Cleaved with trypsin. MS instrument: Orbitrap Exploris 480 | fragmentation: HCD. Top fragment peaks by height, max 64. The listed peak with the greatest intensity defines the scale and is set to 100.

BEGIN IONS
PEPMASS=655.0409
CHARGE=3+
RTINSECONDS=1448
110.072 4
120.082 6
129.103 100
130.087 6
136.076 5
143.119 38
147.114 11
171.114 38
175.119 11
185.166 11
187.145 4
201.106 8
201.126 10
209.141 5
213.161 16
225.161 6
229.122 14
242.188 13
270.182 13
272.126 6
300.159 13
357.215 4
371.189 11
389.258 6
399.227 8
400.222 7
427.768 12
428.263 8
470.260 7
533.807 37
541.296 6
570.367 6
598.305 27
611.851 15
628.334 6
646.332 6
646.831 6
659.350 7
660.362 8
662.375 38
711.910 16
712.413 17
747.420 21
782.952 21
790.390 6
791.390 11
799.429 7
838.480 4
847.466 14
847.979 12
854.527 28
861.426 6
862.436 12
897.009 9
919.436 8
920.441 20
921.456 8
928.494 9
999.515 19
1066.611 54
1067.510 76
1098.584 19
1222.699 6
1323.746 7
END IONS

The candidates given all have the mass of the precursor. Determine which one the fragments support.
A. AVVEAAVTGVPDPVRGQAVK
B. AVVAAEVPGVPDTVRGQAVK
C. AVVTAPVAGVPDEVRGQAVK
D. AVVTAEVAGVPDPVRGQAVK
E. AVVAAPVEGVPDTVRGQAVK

(A)
Totals of matched b and y ions: 19 for A, 9 for B, 6 for C, 11 for D and 5 for E.

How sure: 99%
What each peak is:
y1	147.114
y8	854.527
y8^2	427.768
y10	1066.611
y10^2	533.807
y12	1222.699
y12^2	611.851
y13	1323.746
y13^2	662.375
y14^2	711.910
y15^2	747.420
y16^2	782.952
y17^2	847.466
y18^2	897.009
b2	171.114
b3	270.182
b4	399.227
b5	470.260
b6	541.296
y1-H2O	129.103
y1-NH3	130.087
a2	143.119
a3	242.188
int(VT)	201.126
int(EAA)	272.126
int(VEA)	300.159
int(VTGV)	357.215
y14^2+i	712.413
Probably co-isolated: IKFEMEQNLR (2+, m/z 654.35): y1 175.119, b3 389.258, y5 659.350, y6 790.390, y7 919.436